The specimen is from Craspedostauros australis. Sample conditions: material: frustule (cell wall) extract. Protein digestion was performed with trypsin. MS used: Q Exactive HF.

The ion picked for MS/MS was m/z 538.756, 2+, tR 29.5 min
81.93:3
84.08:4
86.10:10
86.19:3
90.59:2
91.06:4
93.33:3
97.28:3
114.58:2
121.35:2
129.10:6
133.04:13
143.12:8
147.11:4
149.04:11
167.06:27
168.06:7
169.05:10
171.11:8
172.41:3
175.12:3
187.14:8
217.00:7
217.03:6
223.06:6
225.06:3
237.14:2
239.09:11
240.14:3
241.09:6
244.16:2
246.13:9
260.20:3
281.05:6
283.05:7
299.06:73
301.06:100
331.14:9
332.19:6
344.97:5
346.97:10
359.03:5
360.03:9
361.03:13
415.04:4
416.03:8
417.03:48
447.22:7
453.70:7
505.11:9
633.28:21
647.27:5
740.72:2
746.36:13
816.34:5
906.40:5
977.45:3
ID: VAC(cam)IGEN(deam)GAGK
Confidence: high, 99%
Mods: carbamidomethylation on C3 and deamidation on N7
Elemental formula: C43H73N13O17S
Theoretical neutral mass: 1075.4968 Da
Bonds covered: 6 of 10
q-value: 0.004
Protein: ABC transporter domain-containing protein (CAUS1442_LOCUS6979, A0A7R9ZNJ1)
Organism: Craspedostauros australis
Fragment assignments:
84.08: immonium K-NH3
86.10: immonium L/I
129.10: y1-H2O
133.04: immonium C(cam)
143.12: a2
147.11: y1
171.11: b2
331.14: b3
332.19: y4
447.22: y5
453.70: y9++
633.28: y7
746.36: y8
906.40: y9